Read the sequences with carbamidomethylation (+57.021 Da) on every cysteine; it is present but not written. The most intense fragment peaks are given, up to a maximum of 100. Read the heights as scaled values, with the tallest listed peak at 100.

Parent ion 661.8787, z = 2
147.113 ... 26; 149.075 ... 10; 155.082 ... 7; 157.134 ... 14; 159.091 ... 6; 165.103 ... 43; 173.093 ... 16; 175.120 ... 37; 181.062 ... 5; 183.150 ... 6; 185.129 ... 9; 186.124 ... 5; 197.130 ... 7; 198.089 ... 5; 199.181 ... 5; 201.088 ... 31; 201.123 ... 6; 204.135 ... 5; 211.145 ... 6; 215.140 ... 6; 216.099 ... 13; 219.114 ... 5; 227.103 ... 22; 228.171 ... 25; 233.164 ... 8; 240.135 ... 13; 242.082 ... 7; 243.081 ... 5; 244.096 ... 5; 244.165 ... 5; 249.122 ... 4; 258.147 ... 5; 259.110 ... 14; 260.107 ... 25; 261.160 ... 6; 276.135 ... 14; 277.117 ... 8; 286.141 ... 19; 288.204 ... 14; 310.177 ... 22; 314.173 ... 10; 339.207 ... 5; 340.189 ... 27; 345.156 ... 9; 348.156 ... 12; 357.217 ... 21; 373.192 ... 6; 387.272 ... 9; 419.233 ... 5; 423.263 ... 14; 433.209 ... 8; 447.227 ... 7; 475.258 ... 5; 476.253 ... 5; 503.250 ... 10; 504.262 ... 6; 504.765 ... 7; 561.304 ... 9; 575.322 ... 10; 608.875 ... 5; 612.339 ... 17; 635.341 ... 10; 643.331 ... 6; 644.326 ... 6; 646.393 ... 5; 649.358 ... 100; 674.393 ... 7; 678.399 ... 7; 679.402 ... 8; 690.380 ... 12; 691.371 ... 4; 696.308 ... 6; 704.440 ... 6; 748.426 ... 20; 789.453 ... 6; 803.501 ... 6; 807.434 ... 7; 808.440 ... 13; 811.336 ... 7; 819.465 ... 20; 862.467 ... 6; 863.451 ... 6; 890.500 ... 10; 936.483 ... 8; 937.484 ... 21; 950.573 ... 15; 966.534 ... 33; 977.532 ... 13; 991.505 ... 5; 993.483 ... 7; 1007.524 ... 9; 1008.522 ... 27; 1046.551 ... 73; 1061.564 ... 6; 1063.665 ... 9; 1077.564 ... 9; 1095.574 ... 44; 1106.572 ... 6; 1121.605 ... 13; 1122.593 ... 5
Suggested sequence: VKEFAVPEIYK (strong)
Modifications: none; Molecular formula: C64H99N13O17; Monoisotopic mass: 1321.7282 Da; Precursor error: +11.1 ppm; Explained intensity: 35%; Bond coverage: 9 of 10; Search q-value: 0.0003; Source protein: CHK kinase-like domain-containing protein (101744771, A0A8R2DNN7); Position in protein: 244-254; Organism: Bombyx mori; Precursor neutral mass: 1321.743 Da
Fragment ions: {"147.113": "y1", "211.145": "b2-NH3", "228.171": "b2", "310.177": "y2", "339.207": "b3-H2O", "340.189": "b3-NH3", "348.156": "internal EFA", "357.217": "b3", "423.263": "y3", "447.227": "internal EFAV", "475.258": "y8-NH3(2+)", "476.253": "internal KEFA", "503.250": "internal PEIY", "575.322": "b5", "612.339": "y10(2+)", "646.393": "a6", "649.358": "y5", "674.393": "b6", "748.426": "y6", "819.465": "y7", "966.534": "y8", "1077.564": "y9-H2O", "1095.574": "y9"}

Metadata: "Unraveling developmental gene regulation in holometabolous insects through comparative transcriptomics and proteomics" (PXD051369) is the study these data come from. The sample comes from Bombyx mori. Cryo-milled whole animals lysed in LDS/DTT, short NuPAGE gel run, in-gel trypsin digestion, C18 StageTips; 50 cm C18 nanoLC, Orbitrap Exploris 480, positive mode, top-20 DDA; MaxQuant LFQ. The sample: material: whole animal; time: pupa, day 3 post-pupation; stage: pupa. Protein digestion was performed with trypsin. MS instrument: Orbitrap Exploris 480 | fragmentation: HCD.